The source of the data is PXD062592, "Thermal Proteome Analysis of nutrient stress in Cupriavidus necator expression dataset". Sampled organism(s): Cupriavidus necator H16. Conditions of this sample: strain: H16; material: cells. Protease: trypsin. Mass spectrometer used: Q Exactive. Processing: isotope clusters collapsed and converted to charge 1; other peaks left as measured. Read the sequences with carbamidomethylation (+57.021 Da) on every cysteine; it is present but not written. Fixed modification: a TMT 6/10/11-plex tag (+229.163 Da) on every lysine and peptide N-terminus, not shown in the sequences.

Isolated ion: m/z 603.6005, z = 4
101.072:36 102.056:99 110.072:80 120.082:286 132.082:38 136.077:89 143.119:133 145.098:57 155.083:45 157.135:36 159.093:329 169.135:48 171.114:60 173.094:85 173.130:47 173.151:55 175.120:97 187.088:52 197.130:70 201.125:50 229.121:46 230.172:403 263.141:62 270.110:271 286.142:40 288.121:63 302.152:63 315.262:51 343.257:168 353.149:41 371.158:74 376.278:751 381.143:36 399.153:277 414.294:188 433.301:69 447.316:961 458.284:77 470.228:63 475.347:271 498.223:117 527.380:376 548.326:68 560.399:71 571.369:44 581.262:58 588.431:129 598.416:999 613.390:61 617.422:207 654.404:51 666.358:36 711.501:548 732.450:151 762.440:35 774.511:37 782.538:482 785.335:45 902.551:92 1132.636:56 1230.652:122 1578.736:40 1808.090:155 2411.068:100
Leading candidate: IALALAPGDEVTEGLDGLAK (0.99)
Modified residues: only the fixed ones | Molecular formula: C102[13C]8H185N23[15N]2O34 | Theoretical neutral mass: 2410.3725 Da | Error: +0.2 ppm | Explained intensity: 68% | Protein match: Probable fructose-bisphosphate aldolase class 1 (fbaB, Q0K4J5) | Species: Cupriavidus necator
Explained peaks: 102.056 = imm(E), 143.119 = internal GL-28, 155.083 = internal PG, 171.114 = internal GL, 173.130 = internal VT-28, 201.125 = internal VT, 229.121 = internal EV, 230.172 = intact tag, 270.110 = internal PGD, 286.142 = internal GLD, 288.121 = internal TEG, 315.262 = a1, 343.257 = b1, 376.278 = y1, 399.153 = internal PGDE, 414.294 = b2, 447.316 = y2, 498.223 = internal PGDEV, 527.380 = b3, 560.399 = y3, 598.416 = b4, 617.422 = y4, 711.501 = b5, 732.450 = y5, 782.538 = b6, 902.551 = y7